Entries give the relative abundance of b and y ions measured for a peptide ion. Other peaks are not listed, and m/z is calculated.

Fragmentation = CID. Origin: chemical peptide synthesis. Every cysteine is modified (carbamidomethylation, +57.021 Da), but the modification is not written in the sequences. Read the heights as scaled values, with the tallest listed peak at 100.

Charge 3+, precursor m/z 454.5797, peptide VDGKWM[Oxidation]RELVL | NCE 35
[
132.102: 3 = y1
215.103: 9 = b2
231.170: 2 = y2
388.720: 3 = y6^2
445.221: 15 = b7^2
509.742: 2 = b8^2
545.807: 1 = y8^2
566.284: 22 = b9^2
574.318: 84 = y9^2
615.819: 100 = b10^2
631.832: 59 = y10^2
776.433: 2 = y6
]

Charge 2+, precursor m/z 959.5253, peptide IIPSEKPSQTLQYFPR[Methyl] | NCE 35
[
433.256: 2 = y3
596.319: 1 = y4
689.878: 6 = y11^2
724.378: 2 = y5
754.399: 2 = y12^2
837.462: 10 = y6
846.441: 100 = y14^2
902.983: 3 = y15^2
938.509: 3 = y7
1153.600: 2 = y9
1194.673: 1 = b11
1250.653: 46 = y10
1378.748: 3 = y11
1485.795: 1 = b13
1594.822: 1 = y13
1632.863: 1 = b14
1691.875: 3 = y14
]

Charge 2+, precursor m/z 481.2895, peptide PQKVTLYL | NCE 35
[
226.119: 28 = b2
227.145: 2 = b4^2
277.668: 20 = b5^2
295.165: 100 = y2
334.211: 4 = b6^2
354.214: 15 = b3
408.249: 9 = y3
415.742: 89 = b7^2
432.763: 4 = y7^2
453.282: 37 = b4
509.297: 4 = y4
554.330: 17 = b5
608.365: 4 = y5
667.414: 78 = b6
736.460: 46 = y6
830.477: 33 = b7
864.519: 15 = y7
]

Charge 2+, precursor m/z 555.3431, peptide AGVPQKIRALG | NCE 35
[
228.134: 1 = b3
393.253: 1 = y7^2
416.262: 5 = y4
425.767: 2 = b8^2
441.780: 100 = y8^2
461.285: 3 = b9^2
491.314: 4 = y9^2
517.827: 6 = b10^2
519.825: 1 = y10^2
529.346: 7 = y5
657.441: 10 = y6
694.425: 2 = b7
785.499: 3 = y7
882.552: 17 = y8
]

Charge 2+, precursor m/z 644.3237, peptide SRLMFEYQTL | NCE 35
[
233.150: 8 = y2
244.140: 1 = b2
357.224: 1 = b3
361.208: 4 = y3
464.223: 1 = b7^2
488.265: 8 = b4
524.271: 7 = y4
528.253: 3 = b8^2
578.776: 62 = b9^2
635.333: 100 = b5
764.376: 18 = b6
800.383: 5 = y6
927.439: 12 = b7
1044.507: 2 = y8
1055.498: 25 = b8
1156.546: 2 = b9
]

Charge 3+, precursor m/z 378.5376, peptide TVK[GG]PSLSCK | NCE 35
[
197.591: 2 = y3^2
201.123: 25 = b2
222.134: 8 = b3^2
254.133: 4 = y4^2
270.661: 7 = b4^2
307.143: 2 = y2
314.177: 8 = b5^2
346.176: 40 = y6^2
370.719: 17 = b6^2
394.175: 29 = y3
414.235: 3 = b7^2
443.261: 15 = b3
467.245: 100 = y7^2
494.250: 2 = b8^2
507.260: 10 = y4
516.779: 6 = y8^2
540.314: 3 = b4
594.292: 5 = y5
627.346: 2 = b5
691.344: 4 = y6
]